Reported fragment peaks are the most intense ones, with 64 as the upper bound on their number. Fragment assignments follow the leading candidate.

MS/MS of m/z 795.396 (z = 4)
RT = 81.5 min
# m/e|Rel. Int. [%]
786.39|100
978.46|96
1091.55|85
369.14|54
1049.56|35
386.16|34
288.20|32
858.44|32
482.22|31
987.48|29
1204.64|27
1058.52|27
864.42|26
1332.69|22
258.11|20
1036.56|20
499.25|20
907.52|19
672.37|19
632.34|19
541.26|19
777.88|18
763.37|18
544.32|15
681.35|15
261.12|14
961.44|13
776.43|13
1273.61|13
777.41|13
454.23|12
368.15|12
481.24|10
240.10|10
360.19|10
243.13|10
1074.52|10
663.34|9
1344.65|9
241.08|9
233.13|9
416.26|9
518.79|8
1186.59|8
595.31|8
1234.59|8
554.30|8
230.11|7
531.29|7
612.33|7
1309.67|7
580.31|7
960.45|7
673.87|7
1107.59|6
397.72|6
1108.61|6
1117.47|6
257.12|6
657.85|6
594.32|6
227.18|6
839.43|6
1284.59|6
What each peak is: internal EAG-18 at 240.10; internal AGQ at 257.12; internal EAG at 258.11; y2 at 288.20; internal EAGQ at 386.16; b7^2+ at 397.72; y3 at 416.26; b9^2+ at 518.79; y4 at 544.32; b10^2+ at 554.30; b5 at 580.31; b6-18 at 663.34; y5 at 672.37; b6 at 681.35; b7-18 at 776.43; y7 at 858.44; b8 at 907.52; y8 at 987.48; b9 at 1036.56; y9 at 1058.52; b10 at 1107.59; y10 at 1186.59; y11 at 1273.61; y12 at 1344.65
Top hit: IHSIETLLEAGQAQNTQASQAEADQQQIR [confident, 99%]
Modifications: none
Molecular formula: C131H216N42O50
Theoretical neutral mass: 3177.5650 Da
Order not shown by the fragments: I1-E5, G11-Q17, A23-D24, I28-R29

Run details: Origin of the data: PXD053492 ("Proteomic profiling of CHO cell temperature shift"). Biological source: Cricetulus griseus. Digested with trypsin. Measured on Orbitrap Eclipse (HCD).